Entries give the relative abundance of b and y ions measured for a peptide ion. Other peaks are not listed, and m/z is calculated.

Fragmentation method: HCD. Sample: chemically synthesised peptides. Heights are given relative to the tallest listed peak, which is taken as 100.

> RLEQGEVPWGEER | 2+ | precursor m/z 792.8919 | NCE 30
175.119	67 = y1
304.162	100 = y2
713.358	33 = b6
812.426	67 = b7
1281.622	33 = b11

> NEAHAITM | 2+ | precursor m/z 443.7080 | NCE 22
150.058	100 = y1
244.093	16 = b2
251.106	97 = y2
318.659	3 = b6^2
369.182	18 = b7^2
452.189	9 = b4
523.226	36 = b5
636.310	96 = b6
643.323	22 = y6
737.358	70 = b7
772.366	3 = y7

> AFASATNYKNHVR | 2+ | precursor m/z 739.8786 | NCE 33
175.119	50 = y1
219.113	100 = b2
274.187	18 = y2
290.150	40 = b3
377.182	15 = b4
408.727	2 = y6^2
411.246	24 = y3
448.219	8 = b5
465.749	8 = y7^2
516.273	29 = y8^2
525.289	45 = y4
549.267	3 = b6
551.791	26 = y9^2
595.307	66 = y10^2
603.289	3 = b11^2
630.826	79 = y11^2
653.384	45 = y5
663.310	2 = b7
704.360	31 = y12^2
816.448	37 = y6
826.373	3 = b8
930.490	55 = y7
1031.538	79 = y8
1068.511	5 = b10
1102.575	44 = y9
1189.607	55 = y10
1205.570	3 = b11
1260.644	47 = y11
1304.638	3 = b12

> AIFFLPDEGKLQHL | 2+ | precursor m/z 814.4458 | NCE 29
185.128	16 = b2
269.161	10 = y2
332.197	60 = b3
397.219	2 = y3
479.265	43 = b4
510.303	4 = y4
518.775	24 = y9^2
575.317	10 = y10^2
592.349	7 = b5
638.398	1 = y5
648.851	4 = y11^2
695.420	6 = y6
722.385	10 = y12^2
748.898	1 = b13^2
824.462	7 = y7
939.489	4 = y8
1036.542	100 = y9
1149.626	15 = y10
1296.695	9 = y11
1359.731	3 = b12
1443.763	5 = y12

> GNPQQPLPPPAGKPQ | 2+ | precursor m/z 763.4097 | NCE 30
147.076	34 = y1
244.129	100 = y2
269.124	5 = b3
372.224	5 = y3
429.246	7 = y4
525.242	3 = b5
597.336	13 = y6
622.294	13 = b6
629.351	7 = y12^2
677.878	4 = y13^2
694.388	78 = y7
734.899	7 = y14^2
791.441	24 = y8
832.431	26 = b8
904.525	28 = y9
929.484	11 = b9
1001.578	15 = y10
1154.595	4 = b12
1282.690	17 = b13

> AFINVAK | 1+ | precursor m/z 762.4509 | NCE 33
147.113	20 = y1
218.150	43 = y2
219.113	95 = b2
317.218	44 = y3
332.197	61 = b3
431.261	75 = y4
446.240	100 = b4
544.345	33 = y5
545.308	64 = b5
616.345	11 = b6
691.414	5 = y6

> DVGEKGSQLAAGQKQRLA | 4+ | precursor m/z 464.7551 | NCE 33
203.139	3 = y2
215.103	33 = b2
272.124	3 = b3
308.200	6 = y5^2
359.240	10 = y3
400.741	22 = y7^2
436.259	36 = y8^2
457.241	4 = b14^3
471.778	44 = y9^2
485.951	54 = y14^3
487.299	32 = y4
528.320	26 = y10^2
528.965	4 = y15^3
547.973	100 = y16^3
580.995	1 = y17^3
592.349	5 = y11^2
615.394	26 = y5
635.865	10 = y12^2
664.376	69 = y13^2
673.315	1 = b7
728.423	27 = y14^2
743.452	6 = y6
800.474	26 = y7
871.511	26 = y8
942.548	15 = y9
1055.632	4 = y10